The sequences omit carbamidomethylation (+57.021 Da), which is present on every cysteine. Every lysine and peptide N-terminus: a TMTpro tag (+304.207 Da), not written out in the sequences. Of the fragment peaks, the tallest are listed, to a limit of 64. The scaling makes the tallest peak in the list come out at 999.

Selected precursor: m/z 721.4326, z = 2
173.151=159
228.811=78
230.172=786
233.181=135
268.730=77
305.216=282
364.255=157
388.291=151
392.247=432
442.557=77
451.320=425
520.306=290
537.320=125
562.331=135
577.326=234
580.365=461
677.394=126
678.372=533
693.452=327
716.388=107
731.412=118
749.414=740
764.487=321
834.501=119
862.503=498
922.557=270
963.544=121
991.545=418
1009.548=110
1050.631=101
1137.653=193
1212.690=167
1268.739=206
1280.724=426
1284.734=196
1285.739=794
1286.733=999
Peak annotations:
- whole tag, 305.216
- a1, 364.255
- b1, 392.247
- y1, 451.320
- b2, 520.306
- b3, 577.326
- y2, 580.365
- b4, 678.372
- y3, 693.452
- b5-H2O, 731.412
- b5, 749.414
- y4, 764.487
- a6, 834.501
- b6, 862.503
- y6, 922.557
- a7, 963.544
- b7, 991.545
- y7, 1050.631
Peptide call: SQGTALEK (0.99)
Modifications: only the fixed ones
Formula: C50[13C]14H110N12[15N]4O20
Calculated mass: 1440.8433 Da
Mass error: +5.1 ppm
Intensity explained: 54%
Bond coverage: 7 of 7
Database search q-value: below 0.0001
Source protein: Malate dehydrogenase, cytoplasmic (Mdh1, P14152)
Residues: 111-118
Protein's organism: Mus musculus
Observed mass: 1440.851 Da

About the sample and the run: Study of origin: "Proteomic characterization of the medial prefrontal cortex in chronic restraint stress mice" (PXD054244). Sample: Mus musculus. Recorded for this sample: material: medial prefrontal cortex. Digestion: trypsin. The measurements were made on Orbitrap Fusion Lumos.